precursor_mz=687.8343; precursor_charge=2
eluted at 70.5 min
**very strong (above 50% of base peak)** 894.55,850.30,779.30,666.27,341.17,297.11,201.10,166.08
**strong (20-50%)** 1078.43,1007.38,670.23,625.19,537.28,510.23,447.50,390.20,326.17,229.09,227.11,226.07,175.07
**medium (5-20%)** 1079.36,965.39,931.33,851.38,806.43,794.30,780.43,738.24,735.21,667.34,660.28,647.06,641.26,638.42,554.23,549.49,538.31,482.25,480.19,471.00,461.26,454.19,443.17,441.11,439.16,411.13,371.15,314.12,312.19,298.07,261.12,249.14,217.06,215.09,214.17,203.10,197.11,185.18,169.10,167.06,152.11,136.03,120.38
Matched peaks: y(1) = 166.08, y(2) = 297.11, y(7) = 806.43, b(2) = 229.09, b(3) = 326.17, b(4) = 454.19, b(6) = 666.27, b(9) = 1007.38, b(10) = 1078.43, a(2) = 201.10, b(6) iso1 = 667.34, b(10) iso1 = 1079.36
Proposed sequence: DLPQDPVELAMF
Reliability: 99%
Runners-up: none found
Modifications: none; Formula: C62H95N13O20S; Precursor error: +0.2 ppm; Share of listed intensity explained: 34%; Protein: Evolutionarily conserved signaling intermediate in Toll pathway, mitochondrial (ECSIT, Q9BQ95); Organism: Homo sapiens; Specificity: one end was not made by the enzyme; Order taken from the database: D1-L2, V7-L9

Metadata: The study's record names Homo sapiens and Human coronavirus OC43. Sample conditions: strain: HEK293; material: cells. Protease: trypsin. Fragmentation: HCD; instrument: Orbitrap Fusion Lumos. Low-resolution MS/MS; allow 0.5 m/z on fragment masses.